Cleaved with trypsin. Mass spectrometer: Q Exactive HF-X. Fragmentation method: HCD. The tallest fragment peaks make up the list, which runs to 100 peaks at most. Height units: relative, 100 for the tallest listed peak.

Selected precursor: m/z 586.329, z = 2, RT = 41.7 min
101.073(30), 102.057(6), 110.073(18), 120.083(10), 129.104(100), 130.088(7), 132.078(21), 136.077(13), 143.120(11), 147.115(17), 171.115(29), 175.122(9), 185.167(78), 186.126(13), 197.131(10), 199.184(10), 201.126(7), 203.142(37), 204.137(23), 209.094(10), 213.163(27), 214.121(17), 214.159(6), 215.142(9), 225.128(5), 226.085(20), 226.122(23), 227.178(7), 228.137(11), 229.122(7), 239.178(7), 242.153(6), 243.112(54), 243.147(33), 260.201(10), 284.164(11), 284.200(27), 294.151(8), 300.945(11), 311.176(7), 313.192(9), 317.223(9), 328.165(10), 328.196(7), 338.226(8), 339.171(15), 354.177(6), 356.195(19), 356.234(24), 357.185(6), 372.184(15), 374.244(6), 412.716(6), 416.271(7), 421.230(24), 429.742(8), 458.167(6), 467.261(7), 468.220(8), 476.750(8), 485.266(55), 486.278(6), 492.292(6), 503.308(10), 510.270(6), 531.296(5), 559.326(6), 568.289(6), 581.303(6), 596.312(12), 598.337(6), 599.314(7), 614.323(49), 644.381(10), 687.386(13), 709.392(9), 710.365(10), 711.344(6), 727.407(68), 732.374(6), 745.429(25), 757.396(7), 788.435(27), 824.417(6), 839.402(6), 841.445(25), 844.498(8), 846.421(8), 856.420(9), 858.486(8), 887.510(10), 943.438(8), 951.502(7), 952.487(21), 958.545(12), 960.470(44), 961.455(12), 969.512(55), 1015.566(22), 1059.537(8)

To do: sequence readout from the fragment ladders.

A neutral mass of 1170.643 Da follows from the precursor at m/z 586.329 with charge 2+.

Starting from a proton (1.007), the b series reads from the N-terminus:
b2 243.147: +242.140 = a gap consistent with E + L/I, or K + N
b3 356.234: +113.087 = L/I
b5 614.323: +258.089 = a gap consistent with E + E
b6 727.407: +113.084 = L/I
b7 841.445: +114.038 = N
b8 969.512: +128.067 = Q
From the last b ion to the whole peptide (MH+, less water): 184.13 = a gap consistent with A + L/I

These singly charged ions give only part of the sequence: [gap 242.140]L[gap 258.089]LNQ[gap 184.13]. I and L are not distinguished.

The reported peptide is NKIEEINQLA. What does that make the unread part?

NK accounts for the 242.140 gap (calc. 242.138).
EE accounts for the 258.089 gap (calc. 258.085).
LA accounts for the 184.13 gap (calc. 184.121).
Its calculated mass is 1170.624 Da, and the precursor gives 1170.643.

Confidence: 99%
Peak labels:
101.073 imm. Q
102.057 imm. E
203.142 y2
226.122 b2-NH3
243.147 b2
313.192 y3-H2O
338.226 b3-H2O
356.195 internal-INQ
356.234 b3
372.184 internal-IEE
412.716 b7-NH3(2+)
421.230 b7(2+)
467.261 b4-H2O
476.750 b8-NH3(2+)
485.266 internal-IEEI
596.312 b5-H2O
614.323 b5
709.392 b6-H2O
727.407 b6
824.417 b7-NH3
841.445 b7
951.502 b8-H2O
952.487 b8-NH3
969.512 b8
Probably co-isolated: IVNNNDWLGK [z=2] - y1 147.115, y2 204.137, b2 213.163, y3 317.223, y6 732.374, y7 846.421, y8 960.470, y9 1059.537